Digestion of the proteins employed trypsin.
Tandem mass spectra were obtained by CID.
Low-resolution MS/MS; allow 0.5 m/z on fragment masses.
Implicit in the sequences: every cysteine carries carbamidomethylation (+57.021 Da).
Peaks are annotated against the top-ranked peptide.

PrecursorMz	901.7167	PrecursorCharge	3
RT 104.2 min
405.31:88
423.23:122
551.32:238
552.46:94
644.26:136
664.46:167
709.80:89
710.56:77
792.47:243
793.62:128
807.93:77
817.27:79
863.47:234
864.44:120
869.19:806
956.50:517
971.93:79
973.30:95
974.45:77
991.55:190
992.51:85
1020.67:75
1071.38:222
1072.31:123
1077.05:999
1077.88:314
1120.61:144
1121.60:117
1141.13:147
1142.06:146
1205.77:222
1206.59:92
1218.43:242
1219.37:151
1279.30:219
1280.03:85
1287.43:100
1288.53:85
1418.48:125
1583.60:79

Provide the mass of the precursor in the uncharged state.
The calculation (m/z − 1.00728) × 3 returns 2702.128 Da.

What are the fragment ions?
405.31 = y(3)-H2O | 423.23 = y(3) | 551.32 = y(4) | 552.46 = y(4) iso1 | 644.26 = b(11)-H2O²⁺ | 664.46 = y(5) | 709.80 = b(12)-H2O²⁺ | 792.47 = y(6) | 793.62 = y(6) iso1 | 817.27 = y(13)²⁺ | 863.47 = y(7) | 864.44 = y(7) iso1 | 869.19 = p-H3PO4³⁺ | 956.50 = b(16)²⁺ | 991.55 = y(8) | 992.51 = y(8) iso1 | 1020.67 = b(17)²⁺ | 1071.38 = b(9) | 1072.31 = b(9) iso1 | 1077.05 = b(18)²⁺ | 1120.61 = y(9) | 1121.60 = y(9) iso1 | 1141.13 = b(19)²⁺ | 1205.77 = b(20)²⁺ | 1218.43 = b(10) | 1219.37 = b(10) iso1 | 1279.30 = b(21)²⁺ | 1287.43 = b(11)-H2O or y(21)-H2O²⁺ | 1418.48 = b(12)-H2O | 1583.60 = b(13)

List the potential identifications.
1. [Gln->pyro-Glu]-QAQRGS[Phospho]S[Phospho]NVFSMFEQAQIQEFK (95%)

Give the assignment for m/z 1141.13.
The m/z 1141.13 peak is b(19)²⁺, meaning the first 19 residues (QAQRGSSNVFSMFEQAQIQ), charge 2+.

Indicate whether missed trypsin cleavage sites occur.
1 skipped, after R4.